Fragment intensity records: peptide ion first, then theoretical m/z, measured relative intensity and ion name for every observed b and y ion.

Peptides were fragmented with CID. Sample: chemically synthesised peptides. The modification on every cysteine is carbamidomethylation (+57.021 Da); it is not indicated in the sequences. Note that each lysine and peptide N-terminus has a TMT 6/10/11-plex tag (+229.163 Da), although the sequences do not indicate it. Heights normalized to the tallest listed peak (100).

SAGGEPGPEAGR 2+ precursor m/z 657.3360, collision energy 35
m/z=303.178; height=14; assignment=y3
m/z=317.202; height=6; assignment=b1
m/z=388.239; height=6; assignment=b2
m/z=445.261; height=4; assignment=b3
m/z=502.282; height=7; assignment=b4
m/z=529.273; height=4; assignment=y5
m/z=586.294; height=2; assignment=y6
m/z=631.325; height=100; assignment=b5
m/z=683.347; height=87; assignment=y7
m/z=728.378; height=2; assignment=b6
m/z=785.399; height=7; assignment=b7
m/z=812.390; height=2; assignment=y8
m/z=869.411; height=4; assignment=y9
m/z=926.433; height=11; assignment=y10
m/z=997.470; height=10; assignment=y11
m/z=1011.494; height=18; assignment=b9
m/z=1082.532; height=4; assignment=b10
m/z=1139.553; height=4; assignment=b11

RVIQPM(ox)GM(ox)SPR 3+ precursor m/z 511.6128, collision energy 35
m/z=175.119; height=20; assignment=y1
m/z=272.172; height=20; assignment=y2
m/z=363.745; height=100; assignment=b4++
m/z=404.178; height=60; assignment=y7++
m/z=468.207; height=40; assignment=y8++
m/z=485.340; height=100; assignment=b2
m/z=563.261; height=40; assignment=y5
m/z=587.817; height=40; assignment=b8++
m/z=598.424; height=20; assignment=b3
m/z=631.333; height=60; assignment=b9++
m/z=679.860; height=60; assignment=b10++
m/z=726.482; height=40; assignment=b4
m/z=807.349; height=40; assignment=y7

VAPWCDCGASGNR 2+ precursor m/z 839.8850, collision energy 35
m/z=329.239; height=28; assignment=b1
m/z=346.183; height=1; assignment=y3
m/z=400.276; height=36; assignment=b2
m/z=433.215; height=3; assignment=y4
m/z=497.328; height=1; assignment=b3
m/z=504.252; height=1; assignment=y5
m/z=561.274; height=5; assignment=y6
m/z=591.724; height=1; assignment=y10++
m/z=640.251; height=5; assignment=y11++
m/z=675.769; height=8; assignment=y12++
m/z=683.408; height=7; assignment=b4
m/z=721.305; height=100; assignment=y7
m/z=843.438; height=1; assignment=b5
m/z=958.465; height=75; assignment=b6
m/z=996.362; height=11; assignment=y9
m/z=1118.496; height=4; assignment=b7
m/z=1175.518; height=3; assignment=b8
m/z=1182.442; height=6; assignment=y10
m/z=1246.555; height=8; assignment=b9
m/z=1279.494; height=76; assignment=y11
m/z=1333.587; height=7; assignment=b10
m/z=1350.531; height=44; assignment=y12
m/z=1504.651; height=5; assignment=b12

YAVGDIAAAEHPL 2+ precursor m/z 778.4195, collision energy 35
m/z=229.155; height=2; assignment=y2
m/z=366.214; height=3; assignment=y3
m/z=393.234; height=2; assignment=b1
m/z=464.271; height=3; assignment=b2
m/z=497.254; height=2; assignment=y10++
m/z=563.339; height=5; assignment=b3
m/z=566.293; height=3; assignment=y5
m/z=620.361; height=3; assignment=b4
m/z=637.330; height=3; assignment=y6
m/z=664.346; height=100; assignment=b11++
m/z=708.367; height=2; assignment=y7
m/z=712.872; height=10; assignment=b12++
m/z=735.387; height=21; assignment=b5
m/z=821.452; height=8; assignment=y8
m/z=848.472; height=7; assignment=b6
m/z=919.509; height=9; assignment=b7
m/z=936.479; height=1; assignment=y9
m/z=990.546; height=10; assignment=b8
m/z=993.500; height=3; assignment=y10
m/z=1061.583; height=12; assignment=b9
m/z=1092.568; height=2; assignment=y11
m/z=1163.605; height=3; assignment=y12
m/z=1190.625; height=50; assignment=b10
m/z=1327.684; height=8; assignment=b11

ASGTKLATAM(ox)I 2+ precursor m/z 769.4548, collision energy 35
m/z=279.137; height=4; assignment=y2
m/z=301.207; height=10; assignment=b1
m/z=350.174; height=2; assignment=y3
m/z=388.239; height=7; assignment=b2
m/z=445.261; height=3; assignment=b3
m/z=451.222; height=2; assignment=y4
m/z=452.287; height=16; assignment=b5++
m/z=508.829; height=19; assignment=b6++
m/z=522.259; height=2; assignment=y5
m/z=544.347; height=41; assignment=b7++
m/z=546.308; height=5; assignment=b4
m/z=547.328; height=1; assignment=y8++
m/z=594.871; height=64; assignment=b8++
m/z=630.390; height=100; assignment=b9++
m/z=635.343; height=3; assignment=y6
m/z=703.908; height=83; assignment=b10++
m/z=903.566; height=10; assignment=b5
m/z=992.601; height=3; assignment=y7
m/z=1016.650; height=13; assignment=b6
m/z=1087.688; height=20; assignment=b7
m/z=1093.649; height=2; assignment=y8
m/z=1150.670; height=6; assignment=y9
m/z=1188.735; height=8; assignment=b8
m/z=1237.702; height=10; assignment=y10
m/z=1259.772; height=7; assignment=b9

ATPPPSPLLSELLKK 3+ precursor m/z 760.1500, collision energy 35
m/z=301.207; height=19; assignment=b1
m/z=376.276; height=23; assignment=y1
m/z=402.255; height=49; assignment=b2
m/z=423.812; height=3; assignment=y3++
m/z=499.308; height=1; assignment=b3
m/z=544.876; height=5; assignment=y5++
m/z=588.392; height=12; assignment=y6++
m/z=596.361; height=4; assignment=b4
m/z=644.934; height=8; assignment=y7++
m/z=693.413; height=3; assignment=b5
m/z=701.476; height=4; assignment=y8++
m/z=733.534; height=26; assignment=y2
m/z=780.445; height=19; assignment=b6
m/z=793.518; height=4; assignment=y10++
m/z=842.045; height=13; assignment=y11++
m/z=846.618; height=21; assignment=y3
m/z=890.571; height=40; assignment=y12++
m/z=939.097; height=100; assignment=y13++
m/z=952.087; height=18; assignment=b14++
m/z=959.702; height=13; assignment=y4
m/z=989.621; height=36; assignment=y14++
m/z=990.582; height=15; assignment=b8
m/z=1088.744; height=5; assignment=y5
m/z=1103.666; height=4; assignment=b9
m/z=1175.776; height=14; assignment=y6
m/z=1288.860; height=4; assignment=y7
m/z=1319.741; height=4; assignment=b11
m/z=1432.825; height=1; assignment=b12
m/z=1498.997; height=4; assignment=y9
m/z=1683.082; height=4; assignment=y11
m/z=1780.135; height=3; assignment=y12

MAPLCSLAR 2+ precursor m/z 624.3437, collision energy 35
m/z=359.240; height=3; assignment=y3
m/z=360.197; height=5; assignment=y6++
m/z=361.211; height=53; assignment=b1
m/z=408.723; height=2; assignment=y7++
m/z=432.248; height=70; assignment=b2
m/z=444.242; height=1; assignment=y8++
m/z=446.272; height=7; assignment=y4
m/z=529.301; height=4; assignment=b3
m/z=606.303; height=8; assignment=y5
m/z=642.385; height=21; assignment=b4
m/z=719.387; height=3; assignment=y6
m/z=802.415; height=14; assignment=b5
m/z=816.440; height=100; assignment=y7
m/z=887.477; height=70; assignment=y8
m/z=889.447; height=21; assignment=b6
m/z=1002.531; height=20; assignment=b7
m/z=1073.568; height=31; assignment=b8

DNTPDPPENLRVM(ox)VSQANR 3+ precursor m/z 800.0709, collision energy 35
m/z=345.197; height=1; assignment=b1
m/z=560.288; height=3; assignment=b3
m/z=652.349; height=3; assignment=y11++
m/z=765.396; height=1; assignment=y13++
m/z=772.367; height=100; assignment=b5
m/z=813.923; height=88; assignment=y14++
m/z=920.462; height=1; assignment=y8

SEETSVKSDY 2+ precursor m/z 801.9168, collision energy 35
m/z=317.202; height=2; assignment=b1
m/z=446.245; height=5; assignment=b2
m/z=575.287; height=6; assignment=b3
m/z=610.350; height=13; assignment=b7++
m/z=653.866; height=5; assignment=b8++
m/z=676.335; height=3; assignment=b4
m/z=711.380; height=100; assignment=b9++
m/z=741.398; height=6; assignment=y4
m/z=763.367; height=3; assignment=b5
m/z=840.466; height=2; assignment=y5
m/z=862.436; height=3; assignment=b6
m/z=927.498; height=4; assignment=y6
m/z=1028.546; height=7; assignment=y7
m/z=1157.589; height=5; assignment=y8
m/z=1286.631; height=2; assignment=y9